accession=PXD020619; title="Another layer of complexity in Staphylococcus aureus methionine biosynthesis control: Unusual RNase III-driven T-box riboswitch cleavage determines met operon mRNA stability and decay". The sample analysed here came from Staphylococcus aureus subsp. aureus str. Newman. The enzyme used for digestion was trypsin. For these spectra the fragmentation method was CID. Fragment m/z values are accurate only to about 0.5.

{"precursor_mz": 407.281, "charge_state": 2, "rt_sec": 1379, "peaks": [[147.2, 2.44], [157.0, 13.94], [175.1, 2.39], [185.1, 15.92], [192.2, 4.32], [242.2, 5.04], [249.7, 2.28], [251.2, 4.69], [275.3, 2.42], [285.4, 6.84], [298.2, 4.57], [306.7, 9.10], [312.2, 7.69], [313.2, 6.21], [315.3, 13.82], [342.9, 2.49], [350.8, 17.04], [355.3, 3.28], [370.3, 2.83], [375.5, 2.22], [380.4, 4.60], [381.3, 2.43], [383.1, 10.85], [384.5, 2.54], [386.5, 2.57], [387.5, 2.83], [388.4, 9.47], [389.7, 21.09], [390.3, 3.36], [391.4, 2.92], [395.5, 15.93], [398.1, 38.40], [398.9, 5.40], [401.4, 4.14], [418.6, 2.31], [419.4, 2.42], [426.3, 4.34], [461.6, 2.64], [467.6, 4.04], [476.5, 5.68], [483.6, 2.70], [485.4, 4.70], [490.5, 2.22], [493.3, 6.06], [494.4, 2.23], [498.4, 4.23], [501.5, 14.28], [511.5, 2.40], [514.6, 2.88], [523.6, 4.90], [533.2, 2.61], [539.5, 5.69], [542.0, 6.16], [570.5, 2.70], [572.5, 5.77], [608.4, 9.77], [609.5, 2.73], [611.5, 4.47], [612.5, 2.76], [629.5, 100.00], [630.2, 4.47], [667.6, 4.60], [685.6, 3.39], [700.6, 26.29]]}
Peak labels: {"147.2": "y1", "185.1": "b2", "242.2": "b3", "275.3": "y2", "315.3": "y6²⁺", "350.8": "y7²⁺", "388.4": "y3", "398.1": "precursor-H2O²⁺", "426.3": "b5", "501.5": "y4", "539.5": "b6", "572.5": "y5", "629.5": "y6", "667.6": "b7", "700.6": "y7"}
Candidates:
1) LAGAILKK: 0.99
PTMs: none
Calculated monoisotopic mass: 812.5484 Da
Backbone bonds with an ion: 7 of 7
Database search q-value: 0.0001
Neutral mass: 812.547 Da